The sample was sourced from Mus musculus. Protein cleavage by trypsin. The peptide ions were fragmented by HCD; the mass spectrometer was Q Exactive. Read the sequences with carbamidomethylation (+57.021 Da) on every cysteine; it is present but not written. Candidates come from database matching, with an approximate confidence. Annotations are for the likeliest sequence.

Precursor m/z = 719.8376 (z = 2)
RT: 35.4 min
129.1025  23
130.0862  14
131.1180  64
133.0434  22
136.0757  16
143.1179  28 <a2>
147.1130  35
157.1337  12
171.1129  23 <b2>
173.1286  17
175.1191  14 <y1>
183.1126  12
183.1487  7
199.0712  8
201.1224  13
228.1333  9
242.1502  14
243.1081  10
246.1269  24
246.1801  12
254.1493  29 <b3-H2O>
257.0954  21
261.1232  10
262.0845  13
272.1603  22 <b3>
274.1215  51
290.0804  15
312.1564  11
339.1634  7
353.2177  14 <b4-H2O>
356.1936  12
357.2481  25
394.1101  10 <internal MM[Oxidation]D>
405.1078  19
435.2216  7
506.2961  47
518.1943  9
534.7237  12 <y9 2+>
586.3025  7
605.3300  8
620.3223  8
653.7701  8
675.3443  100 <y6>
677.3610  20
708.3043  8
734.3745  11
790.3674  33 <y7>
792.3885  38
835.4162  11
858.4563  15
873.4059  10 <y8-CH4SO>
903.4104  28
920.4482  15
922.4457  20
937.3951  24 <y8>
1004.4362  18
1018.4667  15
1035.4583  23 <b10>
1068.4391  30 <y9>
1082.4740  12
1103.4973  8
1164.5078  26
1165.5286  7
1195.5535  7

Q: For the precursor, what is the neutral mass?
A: 1437.661 Da, found by subtracting 1.00728 from the m/z and multiplying the difference by 2.

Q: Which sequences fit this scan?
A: AVTVMM[Oxidation]DPSSTQR
How sure: probable

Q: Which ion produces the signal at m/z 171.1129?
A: The identity of the m/z 171.1129 peak is b2: the first 2 residues (AV), charge 1+.

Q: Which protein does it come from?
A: Exportin-5 (Xpo5, Q924C1), residues 16 to 28.

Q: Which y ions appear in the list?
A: y1, y6, y7, y8 and y9.

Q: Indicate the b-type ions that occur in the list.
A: b2, b3 and b10.